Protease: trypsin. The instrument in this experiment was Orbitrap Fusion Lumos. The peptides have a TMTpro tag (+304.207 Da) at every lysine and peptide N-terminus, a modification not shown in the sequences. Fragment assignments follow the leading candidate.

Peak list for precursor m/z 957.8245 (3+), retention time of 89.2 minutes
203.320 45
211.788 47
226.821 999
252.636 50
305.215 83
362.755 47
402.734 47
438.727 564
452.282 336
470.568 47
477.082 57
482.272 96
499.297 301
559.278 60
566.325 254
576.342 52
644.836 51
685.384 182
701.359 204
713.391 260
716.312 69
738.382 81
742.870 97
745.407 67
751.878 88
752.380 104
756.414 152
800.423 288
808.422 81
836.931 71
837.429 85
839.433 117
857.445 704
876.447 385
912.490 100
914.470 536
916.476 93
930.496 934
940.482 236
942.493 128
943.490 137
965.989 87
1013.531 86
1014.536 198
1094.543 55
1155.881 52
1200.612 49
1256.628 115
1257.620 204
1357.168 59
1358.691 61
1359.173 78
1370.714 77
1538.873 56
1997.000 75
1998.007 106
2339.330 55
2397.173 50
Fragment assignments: 499.297: y4; 756.414: y6 +AW; 942.493: y7 +W; 1013.531: y8 +A; 1256.628: y10 +GW; 576.342: b2 +RD; 876.447: b5 +NAD; 438.727: b5^2; 559.278: b8^2 +PSG; 701.359: b11^2 +LGN; 751.878: b12^2 +T; 808.422: b13^2 +L; 836.931: b14^2 +G; 482.272: y4-NH3; 742.870: b12-H2O^2; 305.215: tag ion; 752.380: b12^2 isotope; 837.429: b14^2 isotope; 943.490: y7 isotope
Peptide: RDNADPSGLGNTLGWAWAWPLNR
Confidence: almost certain
Lower-ranked matches: none found
Modified residues: only the fixed ones | Formula: C123[13C]7H192N36[15N]2O36 | Mass error: -0.7 ppm | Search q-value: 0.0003 | Order not fixed by the main ion series: R1-D2, N3-D5, P6-G8, L9-N11, A18-W19, P20-R23